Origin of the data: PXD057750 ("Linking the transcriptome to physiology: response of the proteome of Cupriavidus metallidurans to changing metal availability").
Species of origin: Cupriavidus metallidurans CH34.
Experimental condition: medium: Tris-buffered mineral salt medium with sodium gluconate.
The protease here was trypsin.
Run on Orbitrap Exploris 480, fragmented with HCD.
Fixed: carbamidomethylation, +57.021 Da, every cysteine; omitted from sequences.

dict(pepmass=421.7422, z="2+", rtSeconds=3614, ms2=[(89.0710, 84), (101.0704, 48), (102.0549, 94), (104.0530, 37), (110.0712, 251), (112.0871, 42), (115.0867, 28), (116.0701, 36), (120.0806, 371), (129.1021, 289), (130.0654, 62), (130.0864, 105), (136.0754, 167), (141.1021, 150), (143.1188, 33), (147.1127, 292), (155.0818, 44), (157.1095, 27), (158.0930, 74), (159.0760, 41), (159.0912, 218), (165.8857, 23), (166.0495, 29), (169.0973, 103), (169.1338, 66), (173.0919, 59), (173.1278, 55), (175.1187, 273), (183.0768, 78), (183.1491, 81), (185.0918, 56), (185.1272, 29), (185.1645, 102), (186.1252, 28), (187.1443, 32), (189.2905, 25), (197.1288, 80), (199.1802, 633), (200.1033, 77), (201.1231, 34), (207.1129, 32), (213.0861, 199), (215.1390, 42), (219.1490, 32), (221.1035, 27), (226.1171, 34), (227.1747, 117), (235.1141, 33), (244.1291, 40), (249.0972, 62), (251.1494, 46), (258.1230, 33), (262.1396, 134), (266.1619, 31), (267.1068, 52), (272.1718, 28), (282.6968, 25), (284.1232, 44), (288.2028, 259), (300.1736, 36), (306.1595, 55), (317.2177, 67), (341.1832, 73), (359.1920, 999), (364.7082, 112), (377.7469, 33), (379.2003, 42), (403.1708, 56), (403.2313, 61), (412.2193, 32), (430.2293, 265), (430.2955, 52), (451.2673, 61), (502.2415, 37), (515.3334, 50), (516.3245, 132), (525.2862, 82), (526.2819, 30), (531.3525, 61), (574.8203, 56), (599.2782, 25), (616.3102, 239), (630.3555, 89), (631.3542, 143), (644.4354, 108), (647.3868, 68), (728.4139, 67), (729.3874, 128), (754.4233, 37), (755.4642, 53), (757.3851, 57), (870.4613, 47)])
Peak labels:
147.1127: y1 +K
262.1396: y2 +D
359.1920: y3 +P
430.2293: y4 +A
616.3102: y5 +W
729.3874: y6 +L
227.1747: b2 +IL
129.1021: y1-H2O
130.0864: y1-NH3
244.1291: y2-H2O
341.1832: y3-H2O
412.2193: y4-H2O
599.2782: y5-NH3
199.1802: a2
284.1232: internal APD
159.0912: immonium W
Sequence: ILWAPDK [high]
Mods: none
Calculated mass: 841.4698 Da
Matched intensity: 40%
Backbone bonds with an ion: 6 of 6
Protein match: Quinolinate synthase (nadA, Q1LJC9)